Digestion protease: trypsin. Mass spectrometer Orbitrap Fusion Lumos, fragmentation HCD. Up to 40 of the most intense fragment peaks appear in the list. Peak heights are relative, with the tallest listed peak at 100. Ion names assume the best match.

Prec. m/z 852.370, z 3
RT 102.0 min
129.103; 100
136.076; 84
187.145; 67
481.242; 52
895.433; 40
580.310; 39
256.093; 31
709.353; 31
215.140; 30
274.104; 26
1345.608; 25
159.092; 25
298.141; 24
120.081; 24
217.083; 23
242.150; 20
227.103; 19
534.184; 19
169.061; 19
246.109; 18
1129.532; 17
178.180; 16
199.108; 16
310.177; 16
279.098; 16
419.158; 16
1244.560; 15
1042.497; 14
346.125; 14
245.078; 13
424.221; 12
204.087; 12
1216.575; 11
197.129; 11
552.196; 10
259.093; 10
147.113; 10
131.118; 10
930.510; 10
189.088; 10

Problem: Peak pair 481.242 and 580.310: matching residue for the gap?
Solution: The difference is 99.068, which corresponds to valine (V), residue mass 99.068.

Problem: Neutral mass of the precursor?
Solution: It is 2554.088 Da, since (m/z − 1.00728) × 3 gives that value.

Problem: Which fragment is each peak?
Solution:
147.113	y1
310.177	y2
424.221	y3
481.242	y4
580.310	y5
709.353	y6
895.433	y7
1042.497	y8
1129.532	y9
1244.560	y10
1345.608	y11
274.104	b3
552.196	b5
129.103	y1-H2O
169.061	b2-H2O
256.093	b3-H2O
419.158	b4-H2O
534.184	b5-H2O
246.109	a3
187.145	internal-IT-CO
189.088	internal-SE-CO
197.129	internal-IT-H2O
215.140	internal-IT
217.083	internal-SE
245.078	internal-DE
259.093	internal-EE
279.098	internal-YD
346.125	internal-SEE
120.081	imm F
136.076	imm Y
159.092	imm W

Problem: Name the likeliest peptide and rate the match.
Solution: {"[Acetyl]-SGSYDEASEEITDSFWEVGNYK": "99%"}

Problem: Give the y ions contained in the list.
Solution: y1, y2, y3, y4, y5, y6, y7, y8, y9, y10 and y11.

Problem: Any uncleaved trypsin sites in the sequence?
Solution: Zero.

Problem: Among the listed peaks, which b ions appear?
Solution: b3 and b5.